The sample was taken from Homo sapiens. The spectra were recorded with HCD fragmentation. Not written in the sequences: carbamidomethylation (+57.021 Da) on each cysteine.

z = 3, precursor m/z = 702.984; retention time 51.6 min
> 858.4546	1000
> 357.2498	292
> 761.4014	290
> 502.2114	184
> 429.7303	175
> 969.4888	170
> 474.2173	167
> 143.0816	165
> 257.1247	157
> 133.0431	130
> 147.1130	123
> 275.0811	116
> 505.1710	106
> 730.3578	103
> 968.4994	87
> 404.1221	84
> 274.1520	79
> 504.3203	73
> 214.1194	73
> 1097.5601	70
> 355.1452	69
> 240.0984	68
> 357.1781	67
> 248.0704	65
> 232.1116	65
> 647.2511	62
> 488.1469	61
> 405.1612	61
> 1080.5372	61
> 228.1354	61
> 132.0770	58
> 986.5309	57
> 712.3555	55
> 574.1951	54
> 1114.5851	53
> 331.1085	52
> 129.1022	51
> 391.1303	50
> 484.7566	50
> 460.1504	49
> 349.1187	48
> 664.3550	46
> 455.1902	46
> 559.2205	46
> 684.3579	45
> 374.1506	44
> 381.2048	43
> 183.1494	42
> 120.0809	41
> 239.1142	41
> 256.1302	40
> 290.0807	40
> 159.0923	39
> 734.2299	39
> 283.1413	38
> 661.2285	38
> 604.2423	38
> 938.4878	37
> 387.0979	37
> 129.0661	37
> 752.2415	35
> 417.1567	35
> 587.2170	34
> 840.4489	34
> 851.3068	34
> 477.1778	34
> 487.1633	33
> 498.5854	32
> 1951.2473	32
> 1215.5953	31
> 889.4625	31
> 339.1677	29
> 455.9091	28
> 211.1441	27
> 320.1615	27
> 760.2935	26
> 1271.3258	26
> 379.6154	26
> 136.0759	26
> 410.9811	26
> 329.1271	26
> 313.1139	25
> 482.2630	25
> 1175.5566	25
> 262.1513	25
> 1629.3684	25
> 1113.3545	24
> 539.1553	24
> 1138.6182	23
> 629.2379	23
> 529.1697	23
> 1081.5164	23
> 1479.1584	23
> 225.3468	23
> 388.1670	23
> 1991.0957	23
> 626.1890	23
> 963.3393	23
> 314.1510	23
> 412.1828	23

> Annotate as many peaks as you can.
147.1130 → y1
357.2498 → y3
504.3203 → y4
664.3550 → y5
761.4014 → y6
381.2048 → y6++
858.4546 → y7
429.7303 → y7++
1114.5851 → y9
143.0816 → b1
257.1247 → b2
417.1567 → b3
647.2511 → b5
129.1022 → y1-H2O
969.4888 → y8-NH3
239.1142 → b2-H2O
240.0984 → b2-NH3
529.1697 → b4-NH3
629.2379 → b5-H2O
183.1494 → int(PL-CO)
211.1441 → int(PL)
228.1354 → int(VQ)
248.0704 → int(SC)
275.0811 → int(NC)
290.0807 → int(CE)
331.1085 → int(TSC-H2O)
349.1187 → int(TSC)
355.1452 → int(PPC)
388.1670 → int(CVQ)
391.1303 → int(CET)
404.1221 → int(NCE)
405.1612 → int(PCF)
502.2114 → int(PPCF)
505.1710 → int(NCET)
120.0809 → immonium F
133.0431 → immonium C(cam)

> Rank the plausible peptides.
- [Carbamyl]-VNCETSCVQQPPCFPLK (0.99)

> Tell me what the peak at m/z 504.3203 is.
The signal at m/z 504.3203 is annotated y4: the last 4 residues (FPLK), charge 1+.

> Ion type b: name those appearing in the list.
b1, b2, b3 and b5.

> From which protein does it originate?
Myeloperoxidase (MPO, P05164), residues 279 to 295.

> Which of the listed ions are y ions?
y1, y3, y4, y5, y6, y7 and y9.